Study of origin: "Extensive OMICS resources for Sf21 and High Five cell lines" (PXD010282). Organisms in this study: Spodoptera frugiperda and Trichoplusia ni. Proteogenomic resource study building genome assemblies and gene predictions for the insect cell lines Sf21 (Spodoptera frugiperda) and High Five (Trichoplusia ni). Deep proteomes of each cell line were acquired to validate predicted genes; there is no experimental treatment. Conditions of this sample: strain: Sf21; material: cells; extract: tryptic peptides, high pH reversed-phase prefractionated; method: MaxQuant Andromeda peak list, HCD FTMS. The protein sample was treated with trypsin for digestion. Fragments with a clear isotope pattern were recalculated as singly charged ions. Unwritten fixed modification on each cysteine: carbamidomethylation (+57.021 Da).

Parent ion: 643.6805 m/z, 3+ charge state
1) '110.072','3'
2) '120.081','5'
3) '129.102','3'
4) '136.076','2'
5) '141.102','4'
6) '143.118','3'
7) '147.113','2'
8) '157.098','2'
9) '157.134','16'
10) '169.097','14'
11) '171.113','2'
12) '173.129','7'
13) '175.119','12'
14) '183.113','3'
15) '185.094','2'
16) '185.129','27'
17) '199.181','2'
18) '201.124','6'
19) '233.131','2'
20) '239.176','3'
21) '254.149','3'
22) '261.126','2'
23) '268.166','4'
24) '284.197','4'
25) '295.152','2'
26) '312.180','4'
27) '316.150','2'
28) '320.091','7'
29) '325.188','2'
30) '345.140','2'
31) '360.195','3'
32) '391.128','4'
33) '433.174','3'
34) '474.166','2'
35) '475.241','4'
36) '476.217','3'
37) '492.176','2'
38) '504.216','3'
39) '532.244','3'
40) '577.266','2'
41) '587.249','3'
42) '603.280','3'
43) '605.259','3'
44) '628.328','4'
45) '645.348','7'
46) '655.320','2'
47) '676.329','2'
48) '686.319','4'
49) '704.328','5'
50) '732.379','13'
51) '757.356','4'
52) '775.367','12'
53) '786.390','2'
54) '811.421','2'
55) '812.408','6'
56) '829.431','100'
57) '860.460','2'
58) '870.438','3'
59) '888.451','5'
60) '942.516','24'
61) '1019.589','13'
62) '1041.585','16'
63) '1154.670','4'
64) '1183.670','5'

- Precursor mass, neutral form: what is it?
  In daltons, 1928.020, from (m/z − 1.00728) × 3.

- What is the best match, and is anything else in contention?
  {"IAVTAGDM[Oxidation]IVIPSGIYHR": 0.99}

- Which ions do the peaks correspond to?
  immonium H at 110.07, immonium Y at 136.08, int AV-CO at 143.12, int PS-CO at 157.10, a2 at 157.13, int AV at 171.11, int VT-CO at 173.13, y1 at 175.12, int VT-H2O at 183.11, int PS at 185.09, b2 at 185.13, int VT at 201.12, int M[Oxidation]I-CO at 233.13, int M[Oxidation]I at 261.13, b3 at 284.20, y2-NH3 at 295.15, y2 at 312.18, int GDM[Oxidation] at 320.09, int TAGD at 345.14, int M[Oxidation]IV at 360.20, int AGDM[Oxidation] at 391.13, int GDM[Oxidation]I at 433.17, y3 at 475.24, b7 at 628.33, y5 at 645.35, int PSGIYH at 655.32, y6 at 732.38, b8-H2O at 757.36, b8 at 775.37, y7-H2O at 811.42, y7-NH3 at 812.41, y7 at 829.43, a9 at 860.46, b9-H2O at 870.44, b9 at 888.45, y8 at 942.52, y9 at 1041.59, y10 at 1154.67

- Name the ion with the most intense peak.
  Ion: y7. m/z: 829.431. Corresponds to the last 7 residues (PSGIYHR), charge 1+.

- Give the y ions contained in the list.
  y1, y2, y3, y5, y6, y7, y8, y9 and y10.